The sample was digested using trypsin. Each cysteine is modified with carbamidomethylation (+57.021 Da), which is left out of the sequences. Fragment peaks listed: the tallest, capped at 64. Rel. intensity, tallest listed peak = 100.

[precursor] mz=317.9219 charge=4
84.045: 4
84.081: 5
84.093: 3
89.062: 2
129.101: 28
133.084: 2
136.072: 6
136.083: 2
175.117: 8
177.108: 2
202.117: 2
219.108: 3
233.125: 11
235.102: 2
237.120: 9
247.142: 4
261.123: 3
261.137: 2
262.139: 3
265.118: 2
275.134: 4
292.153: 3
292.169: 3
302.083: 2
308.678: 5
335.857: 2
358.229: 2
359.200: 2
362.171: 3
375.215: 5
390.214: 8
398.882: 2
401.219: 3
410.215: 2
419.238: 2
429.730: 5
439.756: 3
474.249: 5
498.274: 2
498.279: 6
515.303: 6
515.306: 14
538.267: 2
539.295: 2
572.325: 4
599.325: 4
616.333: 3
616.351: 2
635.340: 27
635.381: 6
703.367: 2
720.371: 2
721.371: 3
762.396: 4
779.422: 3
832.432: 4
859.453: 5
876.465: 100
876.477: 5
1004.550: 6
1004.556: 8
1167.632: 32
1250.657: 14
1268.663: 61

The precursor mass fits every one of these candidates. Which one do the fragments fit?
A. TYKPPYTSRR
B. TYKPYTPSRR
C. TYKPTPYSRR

Choice B, TYKPYTPSRR.

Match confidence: 0.99
Interpreted peaks: y1 175.117 | y4 515.306 | y5 616.351 | y5^2 308.678 | y6 779.422 | y6^2 390.214 | y7 876.465 | y8 1004.556 | y9 1167.632 | b2 265.118 | y3-NH3 401.219 | y4-NH3 498.279 | y5-NH3 599.325 | y6-NH3 762.396 | y7-NH3 859.453 | y7-H2O^2 429.730 | a2 237.120 | int. PY 261.123 | int. PYT 362.171 | Imm-K-NH3 84.081